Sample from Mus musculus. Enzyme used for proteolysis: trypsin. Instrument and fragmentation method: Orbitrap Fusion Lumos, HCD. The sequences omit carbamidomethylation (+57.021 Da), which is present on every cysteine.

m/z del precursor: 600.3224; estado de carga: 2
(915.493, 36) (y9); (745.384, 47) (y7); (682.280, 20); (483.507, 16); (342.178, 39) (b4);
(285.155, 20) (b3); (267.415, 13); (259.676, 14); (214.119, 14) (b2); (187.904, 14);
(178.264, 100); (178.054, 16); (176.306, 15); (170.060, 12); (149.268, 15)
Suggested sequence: [+43.0058]-GIAGLGDVAEVR
Confidence in the match: 40%
Not ruled out: something unlisted (60%)